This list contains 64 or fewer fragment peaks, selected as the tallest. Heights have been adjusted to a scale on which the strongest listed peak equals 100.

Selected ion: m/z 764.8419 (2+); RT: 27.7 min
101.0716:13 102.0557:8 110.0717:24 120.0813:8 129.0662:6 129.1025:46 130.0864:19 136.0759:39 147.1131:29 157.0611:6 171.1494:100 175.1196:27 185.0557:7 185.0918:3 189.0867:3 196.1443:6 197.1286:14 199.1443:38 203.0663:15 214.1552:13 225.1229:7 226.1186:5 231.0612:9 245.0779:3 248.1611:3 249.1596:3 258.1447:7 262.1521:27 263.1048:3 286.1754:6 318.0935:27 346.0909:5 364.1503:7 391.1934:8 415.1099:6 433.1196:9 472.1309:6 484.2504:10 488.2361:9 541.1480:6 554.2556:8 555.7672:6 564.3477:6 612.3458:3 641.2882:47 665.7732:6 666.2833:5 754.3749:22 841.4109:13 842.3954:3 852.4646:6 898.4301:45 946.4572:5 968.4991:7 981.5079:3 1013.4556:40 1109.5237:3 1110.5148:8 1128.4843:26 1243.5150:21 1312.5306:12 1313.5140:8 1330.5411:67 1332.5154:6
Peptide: VVSN(deam)DDGSISYESR
Confidence: 99%
Monoisotopic mass: 1527.6689 Da | Precursor mass error: +0.2 ppm | Explained intensity: 67% | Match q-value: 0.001 | Protein match: Protein strawberry notch homolog 1 (SBNO1, A3KN83) | Protein's organism: Homo sapiens | Observed mass: 1527.669 Da
Peak labels: 102.0557 imm E, 136.0759 imm Y, 171.1494 a2, 175.1196 y1, 185.0557 internal SN(deam)-H2O, 199.1443 b2, 203.0663 internal SN(deam), 231.0612 internal N(deam)D, 258.1447 internal GSI, 262.1521 y2, 286.1754 b3, 318.0935 internal SN(deam)D, 346.0909 internal N(deam)DD, 391.1934 y3, 433.1196 internal SN(deam)DD, 554.2556 y4, 641.2882 y5, 665.7732 y12^2+, 754.3749 y6, 841.4109 y7, 898.4301 y8, 1013.4556 y9, 1128.4843 y10, 1243.5150 y11, 1312.5306 y12-H2O, 1313.5140 y12-NH3, 1330.5411 y12

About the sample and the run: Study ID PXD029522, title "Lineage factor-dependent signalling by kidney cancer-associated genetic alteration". Material from Homo sapiens was analysed. The sample: material: cells; health: clear cell renal cell carcinoma; treatment: anti-PAX8 pull-down. The digesting enzyme was trypsin. Acquisition: HCD on Q Exactive.